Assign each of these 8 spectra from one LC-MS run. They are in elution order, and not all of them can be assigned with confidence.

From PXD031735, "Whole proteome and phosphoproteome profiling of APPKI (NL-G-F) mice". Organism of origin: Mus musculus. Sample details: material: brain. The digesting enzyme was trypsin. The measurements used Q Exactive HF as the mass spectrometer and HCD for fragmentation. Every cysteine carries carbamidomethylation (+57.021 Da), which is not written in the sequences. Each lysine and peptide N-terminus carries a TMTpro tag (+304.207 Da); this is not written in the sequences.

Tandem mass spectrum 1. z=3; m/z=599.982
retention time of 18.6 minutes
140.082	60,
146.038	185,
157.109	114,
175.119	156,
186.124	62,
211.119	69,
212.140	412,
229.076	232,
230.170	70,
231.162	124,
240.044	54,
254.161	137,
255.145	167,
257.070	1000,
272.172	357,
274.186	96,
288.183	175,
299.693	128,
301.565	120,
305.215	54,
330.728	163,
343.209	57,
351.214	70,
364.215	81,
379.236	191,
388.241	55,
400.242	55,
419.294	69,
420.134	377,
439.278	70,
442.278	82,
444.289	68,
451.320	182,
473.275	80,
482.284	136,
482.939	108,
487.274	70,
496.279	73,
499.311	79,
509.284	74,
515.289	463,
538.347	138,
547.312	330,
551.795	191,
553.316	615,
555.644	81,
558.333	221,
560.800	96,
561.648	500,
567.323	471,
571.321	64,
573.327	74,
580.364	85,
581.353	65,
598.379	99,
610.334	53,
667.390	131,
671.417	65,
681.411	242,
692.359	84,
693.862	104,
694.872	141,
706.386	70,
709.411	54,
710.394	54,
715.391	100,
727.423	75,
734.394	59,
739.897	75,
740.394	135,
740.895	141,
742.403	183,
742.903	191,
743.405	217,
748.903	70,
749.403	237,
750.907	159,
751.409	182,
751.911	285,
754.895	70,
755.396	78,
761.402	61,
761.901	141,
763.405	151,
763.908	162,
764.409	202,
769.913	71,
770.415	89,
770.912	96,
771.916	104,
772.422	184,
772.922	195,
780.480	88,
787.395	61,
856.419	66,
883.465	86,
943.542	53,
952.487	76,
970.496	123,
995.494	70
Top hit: RNLS(+79.97)SEEVARPR, 70%; or RNLSS(+79.97)EEVARPR, 30%
Protein match: SH3-containing GRB2-like protein 3-interacting protein 1 (Sgip1, Q8VD37)
Measured neutral mass: 1796.924 Da
Peak annotations (first sequence): 157.11 = y1-H2O, 175.12 = y1, 231.16 = b1(2+), 254.16 = y2-H2O, 255.15 = y2-NH3, 272.17 = y2, 288.18 = b2(2+), 299.69 = y5(2+), 305.22 = intact tag, 364.22 = y6(2+), 379.24 = b4-H3PO4(2+), 482.28 = y4-NH3, 487.27 = b6-H3PO4(2+), 499.31 = y4, 551.80 = b7-H3PO4(2+), 558.33 = b2-NH3, 567.32 = p-H3PO4(3+), 581.35 = y5-NH3, 598.38 = y5, 671.42 = b3-NH3, 709.41 = y6-H2O, 710.39 = y6-NH3, 727.42 = y6

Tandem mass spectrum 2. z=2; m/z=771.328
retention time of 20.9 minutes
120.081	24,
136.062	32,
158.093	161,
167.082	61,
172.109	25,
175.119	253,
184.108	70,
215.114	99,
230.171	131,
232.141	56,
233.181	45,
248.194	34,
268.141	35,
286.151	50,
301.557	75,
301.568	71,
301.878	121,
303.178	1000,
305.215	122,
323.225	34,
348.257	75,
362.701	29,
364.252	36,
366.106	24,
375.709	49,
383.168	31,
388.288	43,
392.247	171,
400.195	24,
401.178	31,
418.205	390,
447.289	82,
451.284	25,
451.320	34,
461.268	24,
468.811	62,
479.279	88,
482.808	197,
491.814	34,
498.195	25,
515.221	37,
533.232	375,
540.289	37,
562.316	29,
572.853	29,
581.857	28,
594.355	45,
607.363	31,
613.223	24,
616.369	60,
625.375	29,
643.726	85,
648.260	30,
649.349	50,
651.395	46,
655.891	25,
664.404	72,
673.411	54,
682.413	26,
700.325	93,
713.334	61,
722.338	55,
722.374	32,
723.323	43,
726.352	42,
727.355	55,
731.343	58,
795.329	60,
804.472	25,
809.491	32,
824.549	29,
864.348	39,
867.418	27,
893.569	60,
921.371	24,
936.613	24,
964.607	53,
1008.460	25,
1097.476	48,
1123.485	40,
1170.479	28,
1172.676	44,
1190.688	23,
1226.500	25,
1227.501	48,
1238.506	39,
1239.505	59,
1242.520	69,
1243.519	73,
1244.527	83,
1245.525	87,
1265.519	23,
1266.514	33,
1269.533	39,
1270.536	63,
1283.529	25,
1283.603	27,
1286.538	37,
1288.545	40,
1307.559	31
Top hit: SSTS(+79.97)FDDDAGR, 70%; or SST(+79.97)SFDDDAGR, 25%
Protein match: Protein piccolo (Pclo, Q9QYX7)
Measured neutral mass: 1540.641 Da
Peak annotations (first sequence): 120.08 = Imm-F, 158.09 = y1-NH3, 175.12 = y1, 215.11 = y2-NH3, 232.14 = y2, 286.15 = y3-NH3, 303.18 = y3, 305.22 = intact tag, 364.25 = a1, 392.25 = b1, 400.20 = y4-H2O, 401.18 = y4-NH3, 418.21 = y4, 451.28 = a2, 461.27 = b2-H2O, 479.28 = b2, 515.22 = y5-H2O, 533.23 = y5, 562.32 = b3-H2O, 648.26 = y6, 649.35 = b4-H3PO4, 722.34 = p-H3PO4(2+), 795.33 = y7, 864.35 = y8-H3PO4

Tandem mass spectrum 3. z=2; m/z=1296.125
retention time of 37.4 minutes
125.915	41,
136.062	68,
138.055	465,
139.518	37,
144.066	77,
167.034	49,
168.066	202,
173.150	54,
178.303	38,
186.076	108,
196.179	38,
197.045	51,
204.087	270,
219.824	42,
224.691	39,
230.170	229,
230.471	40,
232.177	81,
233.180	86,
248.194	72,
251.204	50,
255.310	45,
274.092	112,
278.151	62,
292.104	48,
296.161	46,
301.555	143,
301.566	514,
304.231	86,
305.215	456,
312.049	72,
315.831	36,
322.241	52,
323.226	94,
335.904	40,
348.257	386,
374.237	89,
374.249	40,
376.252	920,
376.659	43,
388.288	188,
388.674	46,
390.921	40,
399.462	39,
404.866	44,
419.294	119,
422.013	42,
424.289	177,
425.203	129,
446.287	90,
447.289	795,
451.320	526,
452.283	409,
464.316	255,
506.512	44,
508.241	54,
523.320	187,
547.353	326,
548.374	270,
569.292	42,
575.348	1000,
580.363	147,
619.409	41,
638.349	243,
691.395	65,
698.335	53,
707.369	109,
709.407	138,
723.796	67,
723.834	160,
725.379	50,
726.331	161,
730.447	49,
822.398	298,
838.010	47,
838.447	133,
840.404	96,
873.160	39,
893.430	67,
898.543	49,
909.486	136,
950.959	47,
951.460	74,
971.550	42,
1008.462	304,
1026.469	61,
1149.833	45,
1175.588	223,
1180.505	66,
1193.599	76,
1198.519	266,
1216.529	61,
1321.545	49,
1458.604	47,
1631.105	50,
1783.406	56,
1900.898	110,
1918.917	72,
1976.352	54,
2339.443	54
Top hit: AAQPPT(+79.97)ETAESSQAEEEK, 35%; or AAQPPTETAES(+79.97)SQAEEEK, 30%; or AAQPPTETAESS(+79.97)QAEEEK, 10%; or AAQPPTET(+79.97)AESSQAEEEK, 10%
Protein match: Neuromodulin (Gap43, P06837)
Measured neutral mass: 2590.235 Da
Peak annotations (first sequence): 305.22 = intact tag, 348.26 = a1, 376.25 = b1, 419.29 = a2, 447.29 = b2, 451.32 = y1, 547.35 = a3, 575.35 = b3, 580.36 = y2, 691.40 = y3-H2O, 709.41 = y3, 838.45 = y4, 909.49 = y5, 1193.60 = y8-H2O, 1918.92 = y15-H3PO4

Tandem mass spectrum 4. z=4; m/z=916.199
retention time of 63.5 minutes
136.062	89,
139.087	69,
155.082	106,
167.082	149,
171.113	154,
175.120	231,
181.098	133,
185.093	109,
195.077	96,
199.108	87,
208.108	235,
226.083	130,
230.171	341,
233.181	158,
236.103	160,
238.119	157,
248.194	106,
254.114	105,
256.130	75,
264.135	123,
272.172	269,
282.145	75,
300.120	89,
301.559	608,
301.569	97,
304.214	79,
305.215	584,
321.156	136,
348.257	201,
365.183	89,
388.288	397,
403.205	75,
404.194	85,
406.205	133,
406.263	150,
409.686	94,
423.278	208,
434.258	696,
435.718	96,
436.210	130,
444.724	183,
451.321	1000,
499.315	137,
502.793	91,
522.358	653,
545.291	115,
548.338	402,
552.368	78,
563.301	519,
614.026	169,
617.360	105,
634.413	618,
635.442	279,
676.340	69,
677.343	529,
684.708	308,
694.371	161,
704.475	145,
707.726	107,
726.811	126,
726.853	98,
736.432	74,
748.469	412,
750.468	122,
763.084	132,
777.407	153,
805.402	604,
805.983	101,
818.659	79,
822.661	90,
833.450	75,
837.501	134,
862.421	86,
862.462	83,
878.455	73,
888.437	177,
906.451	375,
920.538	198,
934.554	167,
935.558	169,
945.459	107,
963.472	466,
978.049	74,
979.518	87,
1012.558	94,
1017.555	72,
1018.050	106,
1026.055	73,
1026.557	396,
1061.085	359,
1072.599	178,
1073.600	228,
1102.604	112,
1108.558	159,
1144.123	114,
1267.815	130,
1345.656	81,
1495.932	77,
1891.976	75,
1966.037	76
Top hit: EENQTGPTTT(+79.97)PS(+79.97)DTQDLDMKKPR, 60%; or EENQTGPTT(+79.97)TPS(+79.97)DTQDLDMKKPR, 20%; or EENQTGPT(+79.97)TTPS(+79.97)DTQDLDMKKPR, 15%
Protein match: Paralemmin-1 (Palm, Q9Z0P4)
Measured neutral mass: 3660.767 Da
Peak annotations (first sequence): 175.12 = y1, 238.12 = int TGP-H2O, 256.13 = int TGP, 272.17 = y2, 305.22 = intact tag, 406.26 = a1, 423.28 = y5(3+), 434.26 = b1, 499.32 = y7(3+), 545.29 = b2-H2O, 563.30 = b2, 614.03 = y10(3+), 634.41 = y5(2+), 677.34 = b3, 704.48 = y3, 748.47 = y7(2+), 777.41 = a4, 805.40 = b4, 805.98 = y8(2+), 878.46 = a5, 888.44 = b5-H2O, 906.45 = b5, 920.54 = y10(2+), 945.46 = b6-H2O, 963.47 = b6, 978.05 = y11(2+), 1012.56 = y12-H3PO4(2+), 1061.09 = y13-H3PO4(2+), 1267.82 = y5, 1345.66 = b10-H3PO4, 1495.93 = y7

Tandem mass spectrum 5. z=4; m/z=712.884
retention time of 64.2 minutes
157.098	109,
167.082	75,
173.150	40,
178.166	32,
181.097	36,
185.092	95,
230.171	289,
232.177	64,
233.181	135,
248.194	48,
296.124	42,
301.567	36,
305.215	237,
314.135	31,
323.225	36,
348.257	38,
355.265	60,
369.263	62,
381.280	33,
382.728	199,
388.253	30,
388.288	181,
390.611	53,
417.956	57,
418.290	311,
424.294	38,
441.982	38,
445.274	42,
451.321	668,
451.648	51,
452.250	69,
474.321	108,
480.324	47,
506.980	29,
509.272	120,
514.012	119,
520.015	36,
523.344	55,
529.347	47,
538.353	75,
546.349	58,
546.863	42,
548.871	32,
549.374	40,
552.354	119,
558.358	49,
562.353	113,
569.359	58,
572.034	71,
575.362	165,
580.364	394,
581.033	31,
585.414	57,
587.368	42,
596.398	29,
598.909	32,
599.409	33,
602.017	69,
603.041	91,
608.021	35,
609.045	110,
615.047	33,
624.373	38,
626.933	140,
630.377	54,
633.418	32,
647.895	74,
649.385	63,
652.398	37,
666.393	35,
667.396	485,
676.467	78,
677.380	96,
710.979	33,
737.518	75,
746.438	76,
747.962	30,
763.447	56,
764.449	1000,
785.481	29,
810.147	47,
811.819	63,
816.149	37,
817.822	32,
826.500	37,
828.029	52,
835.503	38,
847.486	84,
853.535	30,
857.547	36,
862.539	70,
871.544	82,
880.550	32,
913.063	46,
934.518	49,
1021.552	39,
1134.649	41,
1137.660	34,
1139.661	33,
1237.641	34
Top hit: KKT(+79.97)VS(+79.97)FSSM(+15.99)PSEK, 45%; or KKT(+79.97)VSFS(+79.97)SM(+15.99)PSEK, 30%; or KKT(+79.97)VSFSS(+79.97)M(+15.99)PSEK, 20%
Protein match: Inactive phospholipase C-like protein 1 (Plcl1, Q3USB7)
Measured neutral mass: 2847.507 Da
Peak annotations (first sequence): 296.12 = int PSE-H2O, 305.22 = intact tag, 314.14 = int PSE, 369.26 = b1(2+), 382.73 = y4(2+), 390.61 = b2(3+), 451.32 = y1, 562.35 = y2-H2O, 580.36 = y2, 585.41 = b2(2+), 626.93 = b3-H3PO4(2+), 649.39 = y3-H2O, 667.40 = y3, 676.47 = b4-H3PO4(2+), 737.52 = b1, 746.44 = y4-H2O, 764.45 = y4, 847.49 = y5-CH4SO, 934.52 = y6-CH4SO, 1021.55 = y7-CH4SO

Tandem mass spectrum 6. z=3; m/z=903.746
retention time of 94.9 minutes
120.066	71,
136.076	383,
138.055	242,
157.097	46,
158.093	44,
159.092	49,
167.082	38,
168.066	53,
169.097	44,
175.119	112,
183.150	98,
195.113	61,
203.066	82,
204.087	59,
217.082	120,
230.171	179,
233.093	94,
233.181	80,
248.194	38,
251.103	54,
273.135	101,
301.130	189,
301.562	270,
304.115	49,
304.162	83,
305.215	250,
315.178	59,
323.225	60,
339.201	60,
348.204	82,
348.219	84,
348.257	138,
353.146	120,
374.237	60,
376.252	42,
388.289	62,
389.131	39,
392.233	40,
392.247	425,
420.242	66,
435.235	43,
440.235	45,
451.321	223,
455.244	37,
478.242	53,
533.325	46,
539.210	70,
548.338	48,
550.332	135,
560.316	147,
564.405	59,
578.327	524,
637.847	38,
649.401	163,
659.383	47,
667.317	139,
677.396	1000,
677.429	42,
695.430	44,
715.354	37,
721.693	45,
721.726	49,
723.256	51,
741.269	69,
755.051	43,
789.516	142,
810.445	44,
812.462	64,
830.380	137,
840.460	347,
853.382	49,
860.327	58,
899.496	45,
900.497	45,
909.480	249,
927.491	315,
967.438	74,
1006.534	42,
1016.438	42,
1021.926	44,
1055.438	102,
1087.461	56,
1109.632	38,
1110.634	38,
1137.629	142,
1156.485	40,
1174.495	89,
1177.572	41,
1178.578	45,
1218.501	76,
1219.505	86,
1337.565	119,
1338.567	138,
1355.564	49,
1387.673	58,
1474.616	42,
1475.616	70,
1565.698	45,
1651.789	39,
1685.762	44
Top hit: SWVYSPLHYSARPAS(+79.97)DGESDT, 80%; or SWVYSPLHYSARPASDGES(+79.97)DT, 15%; or SWVYSPLHYS(+79.97)ARPASDGESDT, 5%
Protein match: Phosphatidylinositol 4-phosphate 5-kinase type-1 gamma (Pip5k1c, O70161)
Measured neutral mass: 2708.216 Da
Peak annotations (first sequence): 120.07 = y1, 136.08 = Imm-Y, 159.09 = Imm-W, 169.10 = int PA, 203.07 = int SD, 217.08 = y2-H2O, 233.09 = int YS-H2O, 251.10 = int YS, 273.14 = int HY-CO, 301.13 = int HY, 304.12 = y3-H2O, 305.22 = intact tag, 315.18 = int SAR, 348.20 = int PLH, 389.13 = int DGES, 392.25 = b1, 435.24 = int SPLH, 478.24 = int YSAR, 550.33 = a2, 560.32 = b2-H2O, 578.33 = b2, 637.85 = b8(2+), 649.40 = a3, 659.38 = b3-H2O, 677.40 = b3, 812.46 = a4, 840.46 = b4, 860.33 = y9-H3PO4, 899.50 = a5, 900.50 = a5 iso1, 909.48 = b5-H2O, 927.49 = b5, 1006.53 = b6-H2O, 1016.44 = y10-H3PO4, 1087.46 = y11-H3PO4, 1109.63 = a7, 1110.63 = a7 iso1, 1137.63 = b7, 1174.50 = y12-H3PO4, 1337.57 = y13-H3PO4, 1338.57 = y13-H3PO4 iso1, 1474.62 = y14-H3PO4, 1475.62 = y14-H3PO4 iso1

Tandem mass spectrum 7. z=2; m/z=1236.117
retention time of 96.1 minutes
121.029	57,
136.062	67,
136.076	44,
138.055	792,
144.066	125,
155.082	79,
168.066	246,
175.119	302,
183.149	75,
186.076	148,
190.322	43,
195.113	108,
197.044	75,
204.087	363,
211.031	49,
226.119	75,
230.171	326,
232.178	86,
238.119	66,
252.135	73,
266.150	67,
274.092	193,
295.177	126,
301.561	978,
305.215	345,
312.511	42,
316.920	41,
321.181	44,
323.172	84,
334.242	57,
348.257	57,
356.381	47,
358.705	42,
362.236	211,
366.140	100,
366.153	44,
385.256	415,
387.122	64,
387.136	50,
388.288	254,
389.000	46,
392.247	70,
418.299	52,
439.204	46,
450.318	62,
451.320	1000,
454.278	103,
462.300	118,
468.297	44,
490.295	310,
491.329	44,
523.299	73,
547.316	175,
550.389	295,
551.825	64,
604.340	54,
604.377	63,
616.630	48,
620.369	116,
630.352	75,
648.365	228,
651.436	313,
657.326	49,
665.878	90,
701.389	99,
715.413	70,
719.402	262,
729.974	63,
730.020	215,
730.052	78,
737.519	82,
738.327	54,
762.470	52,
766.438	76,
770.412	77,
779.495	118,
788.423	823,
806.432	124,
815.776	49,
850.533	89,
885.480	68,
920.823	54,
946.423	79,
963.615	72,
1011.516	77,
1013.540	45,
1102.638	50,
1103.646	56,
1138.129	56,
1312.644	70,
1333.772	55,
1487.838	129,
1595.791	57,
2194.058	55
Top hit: GQGTAS(+79.97)PGS(+79.97)VSDLAQTVK, 45%; or GQGTAS(+79.97)PGSVS(+79.97)DLAQTVK, 40%; or something unlisted, 15%
Protein match: Adenylate cyclase type 9 (Adcy9, P51830)
Measured neutral mass: 2470.219 Da
Peak annotations (first sequence): 305.22 = intact tag, 334.24 = a1, 362.24 = b1, 451.32 = y1, 462.30 = a2, 490.30 = b2, 547.32 = b3, 550.39 = y2, 620.37 = a4, 630.35 = b4-H2O, 648.37 = b4, 651.44 = y3, 701.39 = b5-H2O, 719.40 = b5, 762.47 = y4-NH3, 779.50 = y4, 788.42 = b6-H3PO4, 850.53 = y5, 885.48 = b7-H3PO4, 963.62 = y6, 1333.77 = y10-H3PO4, 1487.84 = y12-H3PO4

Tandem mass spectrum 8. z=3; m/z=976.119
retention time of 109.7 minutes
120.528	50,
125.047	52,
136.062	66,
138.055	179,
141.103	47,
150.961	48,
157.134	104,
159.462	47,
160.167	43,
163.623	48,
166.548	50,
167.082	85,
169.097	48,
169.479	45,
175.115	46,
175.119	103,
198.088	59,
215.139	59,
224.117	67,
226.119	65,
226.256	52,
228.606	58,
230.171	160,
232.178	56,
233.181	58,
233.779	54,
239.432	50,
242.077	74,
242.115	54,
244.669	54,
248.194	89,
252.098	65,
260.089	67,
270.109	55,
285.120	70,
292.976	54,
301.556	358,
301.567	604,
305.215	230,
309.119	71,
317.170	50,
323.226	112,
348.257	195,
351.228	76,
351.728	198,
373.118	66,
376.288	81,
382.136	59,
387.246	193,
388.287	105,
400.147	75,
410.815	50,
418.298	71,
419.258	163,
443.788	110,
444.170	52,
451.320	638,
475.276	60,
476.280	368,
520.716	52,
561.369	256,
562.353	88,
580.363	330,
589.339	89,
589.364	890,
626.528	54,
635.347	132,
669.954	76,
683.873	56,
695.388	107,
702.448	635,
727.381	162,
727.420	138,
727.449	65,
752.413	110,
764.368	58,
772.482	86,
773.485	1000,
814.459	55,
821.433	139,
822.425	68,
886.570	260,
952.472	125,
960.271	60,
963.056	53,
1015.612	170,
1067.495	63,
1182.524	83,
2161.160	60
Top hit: NGILAIEGTGSDVDDDMS(+79.97)GDEK, 99%
Monoisotopic mass: 2925.3448 Da
Intensity explained: 49%
Protein match: Ubiquitin carboxyl-terminal hydrolase 9X (Usp9x, P70398)
Measured neutral mass: 2925.335 Da
Order not shown by the fragments: G8-S18
Peak annotations: 242.08 = int GSD-H2O, 260.09 = int GSD, 305.22 = intact tag, 419.26 = b1, 451.32 = y1, 476.28 = b2, 561.37 = a3, 562.35 = y2-H2O, 580.36 = y2, 589.36 = b3, 695.39 = y3, 702.45 = b4, 752.41 = y4, 773.49 = b5, 821.43 = y5-H3PO4, 886.57 = b6, 952.47 = y6-H3PO4, 1015.61 = b7, 1067.50 = y7-H3PO4, 1182.52 = y8-H3PO4